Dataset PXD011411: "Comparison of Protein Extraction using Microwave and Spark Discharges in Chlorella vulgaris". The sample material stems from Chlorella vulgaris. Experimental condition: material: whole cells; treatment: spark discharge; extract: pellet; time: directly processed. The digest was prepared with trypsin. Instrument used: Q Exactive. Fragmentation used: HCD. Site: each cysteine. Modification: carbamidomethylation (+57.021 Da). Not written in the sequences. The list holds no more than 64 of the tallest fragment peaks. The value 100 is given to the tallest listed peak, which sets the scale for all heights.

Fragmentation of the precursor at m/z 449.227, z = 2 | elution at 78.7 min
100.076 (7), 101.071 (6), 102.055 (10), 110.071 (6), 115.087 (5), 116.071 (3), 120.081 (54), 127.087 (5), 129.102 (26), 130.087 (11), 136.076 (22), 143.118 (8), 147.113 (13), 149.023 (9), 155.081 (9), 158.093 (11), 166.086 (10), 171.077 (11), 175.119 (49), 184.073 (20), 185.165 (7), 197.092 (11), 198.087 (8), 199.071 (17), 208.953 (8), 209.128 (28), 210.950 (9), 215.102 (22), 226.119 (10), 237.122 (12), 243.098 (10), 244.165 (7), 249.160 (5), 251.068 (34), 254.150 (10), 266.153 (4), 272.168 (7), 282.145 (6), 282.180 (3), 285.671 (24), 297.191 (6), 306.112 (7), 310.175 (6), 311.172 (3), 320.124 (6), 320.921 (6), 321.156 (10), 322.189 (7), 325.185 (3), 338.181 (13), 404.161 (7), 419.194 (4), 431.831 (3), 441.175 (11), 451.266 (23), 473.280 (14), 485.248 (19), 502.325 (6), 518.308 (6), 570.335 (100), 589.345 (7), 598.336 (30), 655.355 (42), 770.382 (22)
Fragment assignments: 100.08 is a1; 120.08 is Imm-F; 136.08 is Imm-Y; 158.09 is y1-17; 175.12 is y1; 215.10 is a2; 243.10 is b2; 320.12 is internal DGF; 321.16 is y2-17; 338.18 is y2; 451.27 is y3; 598.34 is y4; 655.36 is y5; 770.38 is y6
Peptide candidates:
* [Delta:H(2)C(2)]-TDGFIYR	fairly confident, 85%
PTMs: an acetaldehyde adduct on the N-terminus | Calculated mass: 896.4392 Da | Intensity explained: 36% | Backbone bonds with an ion: 6 of 6 | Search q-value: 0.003